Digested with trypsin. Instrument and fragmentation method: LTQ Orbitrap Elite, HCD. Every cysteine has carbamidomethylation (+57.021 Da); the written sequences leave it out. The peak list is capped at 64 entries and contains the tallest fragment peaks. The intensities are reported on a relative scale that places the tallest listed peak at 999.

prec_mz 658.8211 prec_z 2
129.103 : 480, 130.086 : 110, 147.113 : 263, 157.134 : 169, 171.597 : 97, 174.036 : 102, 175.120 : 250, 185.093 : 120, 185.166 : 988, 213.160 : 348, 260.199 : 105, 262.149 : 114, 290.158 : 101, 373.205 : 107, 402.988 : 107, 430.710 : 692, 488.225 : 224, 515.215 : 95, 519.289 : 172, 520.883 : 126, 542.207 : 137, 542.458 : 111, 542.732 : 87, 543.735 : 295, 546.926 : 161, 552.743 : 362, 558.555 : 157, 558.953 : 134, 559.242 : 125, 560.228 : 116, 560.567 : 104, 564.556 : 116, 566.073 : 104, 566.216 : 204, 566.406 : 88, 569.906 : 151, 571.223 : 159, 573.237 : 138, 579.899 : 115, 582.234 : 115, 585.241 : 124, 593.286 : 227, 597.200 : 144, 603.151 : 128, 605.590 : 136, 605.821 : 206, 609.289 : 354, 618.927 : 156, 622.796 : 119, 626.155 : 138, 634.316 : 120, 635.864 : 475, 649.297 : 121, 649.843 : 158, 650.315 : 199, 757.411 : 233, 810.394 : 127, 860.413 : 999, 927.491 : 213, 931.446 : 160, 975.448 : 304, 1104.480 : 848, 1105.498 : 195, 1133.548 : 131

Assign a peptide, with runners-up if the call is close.
- VIEDPEDKESR	near certain, 99%

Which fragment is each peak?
[(175.120, "y1+"), (185.166, "a2+"), (213.160, "b2+"), (262.149, "y2+"), (430.710, "y7++"), (488.225, "y8++"), (519.289, "y4+"), (543.735, "y9-H2O++"), (552.743, "y9++"), (609.289, "y10++"), (634.316, "y5+"), (650.315, "prec-NH3++"), (860.413, "y7+"), (975.448, "y8+"), (1104.480, "y9+")]

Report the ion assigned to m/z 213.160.
The signal at m/z 213.160 is annotated b2+: the first 2 residues (VI), charge 1+.